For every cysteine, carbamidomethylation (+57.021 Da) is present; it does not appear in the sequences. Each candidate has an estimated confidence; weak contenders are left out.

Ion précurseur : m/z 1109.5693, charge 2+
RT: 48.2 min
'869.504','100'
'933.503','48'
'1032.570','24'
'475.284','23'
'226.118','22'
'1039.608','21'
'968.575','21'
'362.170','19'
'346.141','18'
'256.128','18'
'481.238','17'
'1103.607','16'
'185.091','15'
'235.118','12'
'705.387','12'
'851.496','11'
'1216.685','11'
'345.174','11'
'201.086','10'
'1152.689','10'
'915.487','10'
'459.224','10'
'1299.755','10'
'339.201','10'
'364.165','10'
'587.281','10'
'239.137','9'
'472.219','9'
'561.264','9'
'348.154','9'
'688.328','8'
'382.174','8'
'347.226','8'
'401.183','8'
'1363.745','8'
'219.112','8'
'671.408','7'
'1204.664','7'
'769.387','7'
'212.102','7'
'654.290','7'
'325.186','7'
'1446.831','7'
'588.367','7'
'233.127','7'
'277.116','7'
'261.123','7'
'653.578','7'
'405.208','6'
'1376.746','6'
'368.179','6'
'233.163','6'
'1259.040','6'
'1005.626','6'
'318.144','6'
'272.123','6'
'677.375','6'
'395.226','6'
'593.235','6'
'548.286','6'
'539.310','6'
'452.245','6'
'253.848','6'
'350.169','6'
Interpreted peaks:
185.091	b2-18
256.128	b3-18
272.123	internal AAE
318.144	internal M[+15.9949]LG
345.174	b4
346.141	internal PTM[+15.9949]
347.226	y3
348.154	internal AEF
362.170	internal TM[+15.9949]L
364.165	internal FSF-18
382.174	internal FSF
459.224	internal PTM[+15.9949]L
475.284	y5
587.281	internal PTM[+15.9949]LGA
588.367	y6
671.408	y7-64
869.504	y9-64
915.487	y9-18
933.503	y9
968.575	y10-64
1032.570	y10
1039.608	y11-64
1103.607	y11
1152.689	y12-64
1216.685	y12
1299.755	y13-64
1363.745	y13
1446.831	y14-64
Match: TTAAEFSFFLAVPTM[+15.9949]LGATVK (prob. 90%)
Modifications: oxidation on M15; Mass error: -6.8 ppm; Share of listed intensity explained: 62%; Organism: Flavobacterium johnsoniae; Neutral mass: 2217.124 Da; Residues whose order the peaks leave open: T1-A4, E5-F8, P13-M15, G17-A18, T19-K21

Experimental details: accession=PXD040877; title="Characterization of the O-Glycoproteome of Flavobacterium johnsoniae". This one is from Flavobacterium johnsoniae UW101. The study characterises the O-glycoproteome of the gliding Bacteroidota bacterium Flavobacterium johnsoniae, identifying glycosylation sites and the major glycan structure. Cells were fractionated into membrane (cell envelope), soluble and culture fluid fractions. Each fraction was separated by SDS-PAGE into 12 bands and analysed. Enzyme: trypsin. Acquisition instrument: Orbitrap Fusion Lumos.